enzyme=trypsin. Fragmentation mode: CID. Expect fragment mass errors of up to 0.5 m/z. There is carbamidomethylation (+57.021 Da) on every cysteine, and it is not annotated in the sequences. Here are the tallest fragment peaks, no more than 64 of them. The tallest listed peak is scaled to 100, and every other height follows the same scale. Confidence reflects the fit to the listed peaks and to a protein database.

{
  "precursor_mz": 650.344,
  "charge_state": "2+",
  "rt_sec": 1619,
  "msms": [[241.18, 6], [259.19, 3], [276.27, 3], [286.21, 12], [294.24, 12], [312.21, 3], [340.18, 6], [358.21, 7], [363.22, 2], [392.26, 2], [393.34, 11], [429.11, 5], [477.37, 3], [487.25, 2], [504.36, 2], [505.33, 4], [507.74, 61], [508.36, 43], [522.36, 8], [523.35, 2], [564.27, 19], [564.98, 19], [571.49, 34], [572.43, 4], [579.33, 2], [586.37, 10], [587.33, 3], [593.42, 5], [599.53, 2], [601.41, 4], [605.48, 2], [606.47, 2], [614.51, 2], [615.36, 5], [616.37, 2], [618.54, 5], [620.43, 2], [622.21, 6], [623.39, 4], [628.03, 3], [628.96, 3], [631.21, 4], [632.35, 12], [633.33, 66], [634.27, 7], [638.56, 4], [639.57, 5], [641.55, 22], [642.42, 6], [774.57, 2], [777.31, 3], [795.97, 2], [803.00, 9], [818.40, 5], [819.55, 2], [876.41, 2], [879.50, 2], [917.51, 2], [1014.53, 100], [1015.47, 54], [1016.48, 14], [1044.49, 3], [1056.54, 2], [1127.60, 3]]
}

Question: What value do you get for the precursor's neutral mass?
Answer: M = (m/z − 1.00728) × 2 = 1298.673 Da.

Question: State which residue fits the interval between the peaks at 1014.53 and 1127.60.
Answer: The interval measures 113.07 and matches leucine or isoleucine (L/I), residue mass 113.08.

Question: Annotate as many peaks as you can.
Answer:
487.25 y_5
818.40 y_8 +DES
1014.53 y_10 +PV
507.74 y_10 2+
1127.60 y_11 +I
564.27 y_11 2+
286.21 b_3 +TAI
1056.54 b_11
579.33 b_6-H2O
641.55 precursor-H2O 2+
819.55 y_8 isotope
1015.47 y_10 isotope

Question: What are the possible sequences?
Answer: TAIPVDESATAPK
ID confidence: 99%